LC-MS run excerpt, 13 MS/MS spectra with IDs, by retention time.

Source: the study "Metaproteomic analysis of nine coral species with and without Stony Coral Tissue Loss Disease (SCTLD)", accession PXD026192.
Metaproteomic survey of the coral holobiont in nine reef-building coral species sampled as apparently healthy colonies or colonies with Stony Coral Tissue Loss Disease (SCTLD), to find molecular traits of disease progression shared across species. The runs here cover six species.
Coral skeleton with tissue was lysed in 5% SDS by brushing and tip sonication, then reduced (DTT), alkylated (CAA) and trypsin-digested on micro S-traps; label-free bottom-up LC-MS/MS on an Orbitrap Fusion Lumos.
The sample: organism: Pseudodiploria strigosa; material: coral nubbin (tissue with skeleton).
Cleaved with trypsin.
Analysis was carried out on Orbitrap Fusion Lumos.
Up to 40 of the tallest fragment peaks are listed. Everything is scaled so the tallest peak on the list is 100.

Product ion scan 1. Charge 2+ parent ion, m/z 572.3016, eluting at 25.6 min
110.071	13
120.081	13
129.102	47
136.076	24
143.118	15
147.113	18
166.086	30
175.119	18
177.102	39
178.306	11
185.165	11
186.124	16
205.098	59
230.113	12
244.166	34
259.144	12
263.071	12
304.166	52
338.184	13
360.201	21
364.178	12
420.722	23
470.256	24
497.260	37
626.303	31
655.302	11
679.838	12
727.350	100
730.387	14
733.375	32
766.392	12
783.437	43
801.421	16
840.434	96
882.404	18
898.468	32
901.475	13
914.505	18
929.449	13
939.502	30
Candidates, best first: {"GFVLTEHGQR": "high"}
Modifications: none; Cleavages seen: 7 of 9; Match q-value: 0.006; Observed mass: 1142.589 Da; Order taken from the database: G1-F2, G8-Q9
Peak assignments:
ion	m/z
y1	175.119
y3	360.201
y4	497.260
y5	626.303
y6	727.350
y6++	364.178
y7	840.434
y7++	420.722
y8	939.502
y8++	470.256
b2	205.098
b3	304.166
b7-H2O	766.392
a2	177.102
Imm-H	110.071
Imm-F	120.081

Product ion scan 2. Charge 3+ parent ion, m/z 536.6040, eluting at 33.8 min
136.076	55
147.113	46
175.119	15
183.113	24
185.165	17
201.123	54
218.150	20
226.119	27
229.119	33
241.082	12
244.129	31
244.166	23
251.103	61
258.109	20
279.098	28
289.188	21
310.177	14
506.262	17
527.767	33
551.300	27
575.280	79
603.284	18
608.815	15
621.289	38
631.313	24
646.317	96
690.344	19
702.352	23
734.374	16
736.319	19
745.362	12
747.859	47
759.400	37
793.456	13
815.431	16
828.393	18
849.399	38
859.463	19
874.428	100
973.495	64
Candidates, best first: {"IDYDKVDIAGNDAAK": "high"}
Modifications: none; Cleavages seen: 12 of 14; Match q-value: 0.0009; Observed mass: 1606.790 Da; Order taken from the database: G10-D12
Peak assignments:
ion	m/z
y1	147.113
y2	218.150
y3	289.188
y6	575.280
y7	646.317
y8	759.400
y9	874.428
y10	973.495
y11++	551.300
y12++	608.815
y13++	690.344
y14++	747.859
b2	229.119
b6	734.374
b7	849.399
a2	201.123
internal DK	244.129
internal DY-CO	251.103
internal DAA	258.109
internal DY	279.098
internal YDKV	506.262
Imm-Y	136.076

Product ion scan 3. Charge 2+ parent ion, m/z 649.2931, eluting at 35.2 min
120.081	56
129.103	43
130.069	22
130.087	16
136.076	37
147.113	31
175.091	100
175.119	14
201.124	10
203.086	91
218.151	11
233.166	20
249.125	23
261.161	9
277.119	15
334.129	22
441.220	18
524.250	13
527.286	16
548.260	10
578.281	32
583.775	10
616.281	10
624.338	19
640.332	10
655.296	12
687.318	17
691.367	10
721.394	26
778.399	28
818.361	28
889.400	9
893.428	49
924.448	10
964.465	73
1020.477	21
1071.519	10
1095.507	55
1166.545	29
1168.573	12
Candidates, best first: {"MAMADSLHYMK": "high"}
Modifications: none; Cleavages seen: 9 of 10; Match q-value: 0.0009; Observed mass: 1296.572 Da; Order taken from the database: Y9-M10
Peak assignments:
ion	m/z
y1	147.113
y3	441.220
y4	578.281
y5	691.367
y6	778.399
y7	893.428
y8	964.465
y9	1095.507
y9++	548.260
y10	1166.545
y10++	583.775
b2	203.086
b3	334.129
y1-H2O	129.103
y1-NH3	130.087
a2	175.091
internal SL	201.124
Imm-Y	136.076

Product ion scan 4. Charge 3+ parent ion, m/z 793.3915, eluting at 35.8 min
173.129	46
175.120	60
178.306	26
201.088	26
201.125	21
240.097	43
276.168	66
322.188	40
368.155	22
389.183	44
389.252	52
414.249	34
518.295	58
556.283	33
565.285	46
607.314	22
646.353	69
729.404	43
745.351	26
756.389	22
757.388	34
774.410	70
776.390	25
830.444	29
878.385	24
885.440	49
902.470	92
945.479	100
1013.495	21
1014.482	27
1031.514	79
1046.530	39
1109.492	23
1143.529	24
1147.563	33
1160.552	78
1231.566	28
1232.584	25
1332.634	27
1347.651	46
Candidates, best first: {"SLGRPFATDTTAEEQQQEITR": "high"}
Modifications: none; Cleavages seen: 16 of 20; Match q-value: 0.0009; Observed mass: 2377.153 Da; Order taken from the database: S1-L2, G3-R4, P5-A7
Peak assignments:
ion	m/z
y1	175.120
y2	276.168
y3	389.252
y4	518.295
y5	646.353
y6	774.410
y7	902.470
y8	1031.514
y9	1160.552
y11	1332.634
b2	201.125
b4	414.249
b7	729.404
b8	830.444
b9	945.479
b10	1046.530
b11	1147.563
b13	1347.651
y6-NH3	757.388
y7-NH3	885.440
y8-H2O	1013.495
y8-NH3	1014.482
y9-NH3	1143.529
b11-H2O++	565.285
a2	173.129
internal AE	201.088

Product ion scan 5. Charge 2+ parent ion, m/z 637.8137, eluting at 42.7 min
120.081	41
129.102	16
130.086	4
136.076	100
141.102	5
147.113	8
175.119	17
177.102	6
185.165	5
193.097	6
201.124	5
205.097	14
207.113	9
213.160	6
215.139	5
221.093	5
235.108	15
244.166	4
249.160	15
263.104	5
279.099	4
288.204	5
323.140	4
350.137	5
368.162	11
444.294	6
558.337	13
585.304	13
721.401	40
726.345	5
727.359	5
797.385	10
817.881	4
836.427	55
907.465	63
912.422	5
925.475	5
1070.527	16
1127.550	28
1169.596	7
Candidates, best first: {"FGYADYNGVIR": "high"}
Modifications: none; Cleavages seen: 9 of 10; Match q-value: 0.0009; Observed mass: 1273.613 Da; Order taken from the database: G8-V9
Peak assignments:
ion	m/z
y1	175.119
y2	288.204
y4	444.294
y5	558.337
y6	721.401
y7	836.427
y8	907.465
y9	1070.527
y10	1127.550
b2	205.097
b3	368.162
a2	177.102
internal VI-CO	185.165
internal GY-CO	193.097
internal YA-CO	207.113
internal VI	213.160
internal GY	221.093
internal YA	235.108
internal DY	279.099
internal YAD	350.137
Imm-F	120.081
Imm-Y	136.076

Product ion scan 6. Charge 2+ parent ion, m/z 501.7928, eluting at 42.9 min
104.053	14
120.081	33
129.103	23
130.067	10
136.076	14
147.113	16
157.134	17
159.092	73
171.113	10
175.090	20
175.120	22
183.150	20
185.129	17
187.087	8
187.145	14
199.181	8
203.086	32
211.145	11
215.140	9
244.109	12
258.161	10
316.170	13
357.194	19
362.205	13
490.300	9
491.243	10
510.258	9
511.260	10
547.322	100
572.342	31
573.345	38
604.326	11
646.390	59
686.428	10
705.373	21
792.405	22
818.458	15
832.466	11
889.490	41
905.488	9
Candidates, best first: {"LGWVGTLTR": "high"}
Modifications: none; Cleavages seen: 6 of 8; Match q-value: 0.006; Observed mass: 1001.571 Da; Order taken from the database: T6-T8
Peak assignments:
ion	m/z
y1	175.120
y4	490.300
y5	547.322
y6	646.390
y7	832.466
y8	889.490
b2	171.113
b3	357.194
internal TL-CO	187.145
internal TL	215.140
internal GW	244.109
Imm-W	159.092

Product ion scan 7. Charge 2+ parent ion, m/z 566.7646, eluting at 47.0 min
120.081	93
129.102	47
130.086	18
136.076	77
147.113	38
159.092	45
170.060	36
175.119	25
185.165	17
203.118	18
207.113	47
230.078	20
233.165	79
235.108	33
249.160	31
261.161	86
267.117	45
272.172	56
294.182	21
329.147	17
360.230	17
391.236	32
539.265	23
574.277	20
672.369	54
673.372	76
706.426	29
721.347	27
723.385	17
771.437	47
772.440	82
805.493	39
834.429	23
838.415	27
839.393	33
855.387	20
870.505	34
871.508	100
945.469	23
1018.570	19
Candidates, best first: {"M[Oxidation]FDAIMNFK": "high"}
Modifications: oxidation on M1; Cleavages seen: 5 of 8; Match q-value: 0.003; Observed mass: 1131.515 Da; Order taken from the database: M1-F2, A4-I5, M6-N7
Peak assignments:
ion	m/z
y1	147.113
y2	294.182
y4	539.265
y6	723.385
y7	838.415
y1-H2O	129.102
y1-NH3	130.086
a2	267.117
Imm-F	120.081

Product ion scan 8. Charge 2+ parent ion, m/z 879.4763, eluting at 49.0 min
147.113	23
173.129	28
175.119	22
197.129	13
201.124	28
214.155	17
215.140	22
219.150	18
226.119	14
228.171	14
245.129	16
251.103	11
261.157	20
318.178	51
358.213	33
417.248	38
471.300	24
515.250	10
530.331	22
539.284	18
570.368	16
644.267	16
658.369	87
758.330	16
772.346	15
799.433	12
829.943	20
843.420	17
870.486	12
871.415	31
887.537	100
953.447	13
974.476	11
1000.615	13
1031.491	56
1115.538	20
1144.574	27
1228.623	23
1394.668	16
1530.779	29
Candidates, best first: {"VKGDDENIPFLLVGNK": "high"}
Modifications: none; Cleavages seen: 11 of 15; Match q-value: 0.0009; Observed mass: 1756.938 Da; Order taken from the database: G3-D5, E6-N7, P9-F10
Peak assignments:
ion	m/z
y1	147.113
y2	261.157
y3	318.178
y4	417.248
y5	530.331
y8	887.537
y9	1000.615
y14	1530.779
y15++	829.943
b2	228.171
b5	515.250
b7	758.330
b8	871.415
b10	1115.538
b11	1228.623
a8	843.420
internal PF	245.129
internal IPF	358.213
internal IPFL	471.300
internal PFLLV	570.368

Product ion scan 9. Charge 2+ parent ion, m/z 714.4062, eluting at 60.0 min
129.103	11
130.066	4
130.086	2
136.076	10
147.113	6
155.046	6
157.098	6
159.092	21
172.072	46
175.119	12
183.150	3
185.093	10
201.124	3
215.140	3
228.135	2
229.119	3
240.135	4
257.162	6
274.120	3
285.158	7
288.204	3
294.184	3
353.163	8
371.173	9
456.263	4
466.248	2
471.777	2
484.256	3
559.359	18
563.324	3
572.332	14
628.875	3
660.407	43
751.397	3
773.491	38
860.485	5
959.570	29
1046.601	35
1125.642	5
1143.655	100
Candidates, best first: {"GNIPSWLTGTLIR": "high"}
Modifications: none; Cleavages seen: 9 of 12; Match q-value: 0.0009; Observed mass: 1426.798 Da; Order taken from the database: G1-N2, G9-L11
Peak assignments:
ion	m/z
y1	175.119
y2	288.204
y5	559.359
y6	660.407
y7	773.491
y8	959.570
y9	1046.601
y10	1143.655
y10++	572.332
y11++	628.875
b2	172.072
b3	285.158
y8-NH3++	471.777
y10-H2O	1125.642
y10-H2O++	563.324
b2-NH3	155.046
a3	257.162
internal PS-CO	157.098
internal PS	185.093
internal LT	215.140
internal NI	228.135
internal SW	274.120
internal PSW-H2O	353.163
internal PSW	371.173
internal IPSW	484.256
Imm-W	159.092

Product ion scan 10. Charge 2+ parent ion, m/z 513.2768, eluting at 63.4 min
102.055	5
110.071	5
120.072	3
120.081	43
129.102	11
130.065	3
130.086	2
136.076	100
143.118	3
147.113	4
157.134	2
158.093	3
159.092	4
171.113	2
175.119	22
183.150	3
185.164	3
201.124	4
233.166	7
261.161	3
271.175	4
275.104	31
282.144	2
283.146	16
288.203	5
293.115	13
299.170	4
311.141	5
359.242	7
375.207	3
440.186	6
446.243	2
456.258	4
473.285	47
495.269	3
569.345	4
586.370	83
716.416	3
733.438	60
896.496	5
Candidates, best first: {"EYFVQAIR": "high"}
Modifications: none; Cleavages seen: 6 of 7; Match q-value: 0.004; Observed mass: 1024.539 Da; Order taken from the database: V4-Q5
Peak assignments:
ion	m/z
y1	175.119
y2	288.203
y3	359.242
y5	586.370
y6	733.438
y7	896.496
b2	293.115
b3	440.186
y1-NH3	158.093
y2-NH3	271.175
y5-NH3	569.345
y6-NH3	716.416
b2-H2O	275.104
a1	102.055
internal YF-CO	283.146
internal VQA	299.170
internal YF	311.141
internal FVQ	375.207
internal FVQA	446.243
Imm-F	120.081
Imm-Y	136.076

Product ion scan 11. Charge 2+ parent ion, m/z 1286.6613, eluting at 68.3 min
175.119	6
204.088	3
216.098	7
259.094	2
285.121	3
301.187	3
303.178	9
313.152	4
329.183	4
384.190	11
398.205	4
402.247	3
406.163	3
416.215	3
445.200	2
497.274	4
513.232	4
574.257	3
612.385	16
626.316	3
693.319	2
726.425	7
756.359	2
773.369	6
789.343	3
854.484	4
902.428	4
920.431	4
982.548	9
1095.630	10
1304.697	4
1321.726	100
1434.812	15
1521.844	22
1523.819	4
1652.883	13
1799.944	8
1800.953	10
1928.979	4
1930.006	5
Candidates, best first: {"SGALSVEEFMSLPELQQNPLVQR": "high"}
Modifications: none; Cleavages seen: 17 of 22; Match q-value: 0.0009; Observed mass: 2571.308 Da; Order taken from the database: S1-A3, V6-E7, P13-E14, P19-L20
Peak assignments:
ion	m/z
y1	175.119
y2	303.178
y3	402.247
y5	612.385
y6	726.425
y7	854.484
y8	982.548
y9	1095.630
y11	1321.726
y12	1434.812
y13	1521.844
y14	1652.883
y15	1799.944
y16	1928.979
b3	216.098
b4	329.183
b5	416.215
b8	773.369
b9	920.431
y11-NH3	1304.697
b5-H2O	398.205
b6-H2O	497.274
b7-H2O	626.316
b9-H2O	902.428
a4	301.187
internal EE	259.094
internal EEF	406.163
y15 M+1	1800.953

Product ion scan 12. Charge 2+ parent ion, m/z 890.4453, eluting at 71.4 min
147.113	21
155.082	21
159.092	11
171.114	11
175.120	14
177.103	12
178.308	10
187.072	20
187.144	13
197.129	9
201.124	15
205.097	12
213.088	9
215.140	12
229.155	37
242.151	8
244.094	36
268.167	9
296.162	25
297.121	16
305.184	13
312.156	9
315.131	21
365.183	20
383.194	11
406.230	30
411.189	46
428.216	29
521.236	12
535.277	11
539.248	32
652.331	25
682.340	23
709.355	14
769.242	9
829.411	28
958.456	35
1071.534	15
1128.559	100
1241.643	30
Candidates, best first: {"[Gln->pyro-Glu]-QLADQLGLEFFETSAK": "high"}
Modifications: cyclisation to pyroglutamate on the N-terminus; Cleavages seen: 12 of 15; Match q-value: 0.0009; Observed mass: 1778.876 Da; Order taken from the database: Q1-A3, S14-A15
Peak assignments:
ion	m/z
y1	147.113
y3	305.184
y4	406.230
y5	535.277
y6	682.340
y7	829.411
y8	958.456
y9	1071.534
y10	1128.559
y11	1241.643
b3	296.162
b4	411.189
b5	539.248
b6	652.331
b7	709.355
y2-NH3	201.124
b5-H2O	521.236
a2	197.129
a3	268.167
a4	383.194
internal LG	171.114
internal AD	187.072
internal QL	242.151
internal DQ	244.094
internal ADQ	315.131
internal LADQ	428.216

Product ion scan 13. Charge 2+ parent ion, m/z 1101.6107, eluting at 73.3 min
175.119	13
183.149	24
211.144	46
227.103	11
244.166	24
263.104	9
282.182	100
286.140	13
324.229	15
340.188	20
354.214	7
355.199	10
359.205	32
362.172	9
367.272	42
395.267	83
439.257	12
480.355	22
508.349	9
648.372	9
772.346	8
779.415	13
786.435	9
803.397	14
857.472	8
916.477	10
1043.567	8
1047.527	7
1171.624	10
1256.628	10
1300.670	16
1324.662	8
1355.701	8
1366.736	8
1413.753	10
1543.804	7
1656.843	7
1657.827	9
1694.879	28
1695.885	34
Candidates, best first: {"LPLALPELVSNYMLYLQPK": "fairly high"}
Modifications: none; Cleavages seen: 8 of 18; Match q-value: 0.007; Observed mass: 2201.207 Da; Order taken from the database: L1-P2, P6-L8, S10-L14, Y15-Q17, P18-K19
Peak assignments:
ion	m/z
y2	244.166
y5	648.372
y10	1256.628
y11	1355.701
y14	1694.879
b2	211.144
b3	324.229
b4	395.267
b5	508.349
y3-H2O	354.214
y3-NH3	355.199
a2	183.149
a4	367.272
a5	480.355
internal PLA	282.182
internal LPE	340.188
internal PELV	439.257
y14 M+1	1695.885